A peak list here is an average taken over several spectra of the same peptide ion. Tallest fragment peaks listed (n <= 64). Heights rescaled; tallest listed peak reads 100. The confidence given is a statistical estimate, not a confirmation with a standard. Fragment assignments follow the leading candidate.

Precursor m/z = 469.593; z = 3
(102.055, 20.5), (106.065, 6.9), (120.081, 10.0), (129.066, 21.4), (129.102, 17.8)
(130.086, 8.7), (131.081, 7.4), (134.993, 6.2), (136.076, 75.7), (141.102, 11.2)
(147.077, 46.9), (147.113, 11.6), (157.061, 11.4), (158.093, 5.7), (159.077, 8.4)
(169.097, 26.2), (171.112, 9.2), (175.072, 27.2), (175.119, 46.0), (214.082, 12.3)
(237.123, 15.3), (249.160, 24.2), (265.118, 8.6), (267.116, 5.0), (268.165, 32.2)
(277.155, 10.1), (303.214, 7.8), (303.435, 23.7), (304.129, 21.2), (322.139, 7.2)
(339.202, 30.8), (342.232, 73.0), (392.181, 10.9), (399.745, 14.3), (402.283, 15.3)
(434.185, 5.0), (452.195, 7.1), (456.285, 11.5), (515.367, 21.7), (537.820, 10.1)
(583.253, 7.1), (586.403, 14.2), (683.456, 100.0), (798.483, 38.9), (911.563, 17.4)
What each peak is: y1 +R (175.119) | y2 +K (303.214) | y3 +V (402.283) | y4 +L (515.367) | y5 +A (586.403) | y6 +P (683.456) | y6^2 (342.232) | y7 +D (798.483) | y7^2 (399.745) | y8 +L (911.563) | y8^2 (456.285) | y9^2 +Y (537.820) | b2 +SS (175.072) | y1-17 (158.093) | b2-18 (157.061) | b3-18 (214.082) | a2 (147.077) | int. GT-28 (131.081) | int. PA-28 (141.102) | int. GT (159.077) | int. PA (169.097) | int. TY-28 (237.123) | int. YL-28 (249.160) | int. TY (265.118) | int. YL (277.155) | int. GTY-18 (304.129) | int. GTY (322.139) | int. YLD (392.181) | imm. Y (136.076)
Best match: SSGTYLDPALVKR [very strong]
Molecular formula: C62H103N17O20; Intensity explained: 76%; Bonds covered: 10 of 12; Residues the ladder does not order: G3-T4

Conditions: The sample was obtained from Escherichia coli. Frag. method: HCD.